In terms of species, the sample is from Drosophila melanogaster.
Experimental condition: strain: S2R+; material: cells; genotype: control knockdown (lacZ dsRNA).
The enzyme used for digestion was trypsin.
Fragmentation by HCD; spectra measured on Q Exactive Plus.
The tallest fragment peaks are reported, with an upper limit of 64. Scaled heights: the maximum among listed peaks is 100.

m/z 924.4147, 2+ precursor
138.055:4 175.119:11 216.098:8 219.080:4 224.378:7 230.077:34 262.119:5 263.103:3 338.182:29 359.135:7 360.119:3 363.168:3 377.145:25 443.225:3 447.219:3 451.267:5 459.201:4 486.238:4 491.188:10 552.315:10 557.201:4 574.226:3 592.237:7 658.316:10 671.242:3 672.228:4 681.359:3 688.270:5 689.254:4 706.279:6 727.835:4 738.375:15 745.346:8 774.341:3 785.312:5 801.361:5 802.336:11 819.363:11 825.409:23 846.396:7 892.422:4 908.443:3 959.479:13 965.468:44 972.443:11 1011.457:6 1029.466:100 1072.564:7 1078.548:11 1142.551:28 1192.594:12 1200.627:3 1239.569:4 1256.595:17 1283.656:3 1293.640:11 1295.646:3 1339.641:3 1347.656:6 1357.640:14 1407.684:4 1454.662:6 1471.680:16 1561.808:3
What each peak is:
175.12  y1
338.18  y2
451.27  y3
552.32  y4
681.36  y5
738.38  y6
825.41  y7
972.44  y8
1029.47  y9
1142.55  y10
1256.60  y11
1357.64  y12
1471.68  y13
230.08  b2
377.15  b3
491.19  b4
592.24  b5
706.28  b6
819.36  b7
908.44  y8-CH4SO
965.47  y9-CH4SO
1011.46  y9-H2O
1078.55  y10-CH4SO
1192.59  y11-CH4SO
1239.57  y11-NH3
1293.64  y12-CH4SO
1339.64  y12-H2O
1407.68  y13-CH4SO
1454.66  y13-NH3
727.84  y13-NH3++
359.14  b3-H2O
360.12  b3-NH3
574.23  b5-H2O
688.27  b6-H2O
689.25  b6-NH3
802.34  b7-NH3
216.10  internal-NT
262.12  internal-FN
263.10  internal-DF
363.17  internal-FNT
443.23  internal-NTNI
Interpretation: NDFNTNIGM(ox)SGETIYR
Match confidence: firm, 99%
Other possibilities: none
Modifications: oxidation on M9
Molecular formula: C77H118N22O29S
Theoretical neutral mass: 1846.8156 Da
Mass error: -0.4 ppm
Backbone bonds with an ion: 14 of 15
Precursor neutral mass: 1846.815 Da
Residues whose order the peaks leave open: N1-D2